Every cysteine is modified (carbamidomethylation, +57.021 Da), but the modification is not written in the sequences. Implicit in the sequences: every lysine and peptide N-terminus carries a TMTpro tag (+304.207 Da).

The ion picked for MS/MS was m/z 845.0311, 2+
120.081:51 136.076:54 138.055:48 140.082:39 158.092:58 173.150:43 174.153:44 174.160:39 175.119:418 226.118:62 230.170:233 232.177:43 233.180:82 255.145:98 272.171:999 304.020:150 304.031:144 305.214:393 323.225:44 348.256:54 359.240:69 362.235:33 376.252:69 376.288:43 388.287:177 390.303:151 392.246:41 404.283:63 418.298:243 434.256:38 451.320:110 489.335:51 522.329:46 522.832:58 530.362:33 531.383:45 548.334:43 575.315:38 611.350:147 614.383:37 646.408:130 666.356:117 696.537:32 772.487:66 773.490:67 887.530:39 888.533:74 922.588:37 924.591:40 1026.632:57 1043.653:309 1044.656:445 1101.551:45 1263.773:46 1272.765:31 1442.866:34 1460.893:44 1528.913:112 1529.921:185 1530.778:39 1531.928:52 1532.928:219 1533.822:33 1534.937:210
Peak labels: y1 at 175.119, y2 at 272.171, y5 at 611.350, y6 at 1043.653, y6²⁺ at 522.329, b1 at 418.298, b2 at 531.383, b3 at 646.408, y1-NH3 at 158.092, y2-NH3 at 255.145, y6-NH3 at 1026.632, a1 at 390.303, internal KPIE at 772.487, whole tag at 305.214, y6²⁺ iso1 at 522.832
First choice: IIDKPIEPR
Chance of being right: 98%
Chemical formula: C65[13C]14H135N15[15N]4O20; Precursor mass error: -0.3 ppm; Explained intensity: 45%; Bonds covered: 6 of 8; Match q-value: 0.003; Protein: Peroxisomal bifunctional enzyme (Ehhadh, P07896); Taxon: Rattus norvegicus; Stretches of unproven order: P5-E7

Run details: The material is from Rattus norvegicus. Experimental condition: strain: Wistar (RjHan:WI), male; material: liver; fraction: 2. The proteins underwent trypsin digestion. The instrument was Q Exactive HF, and the fragmentation method was HCD.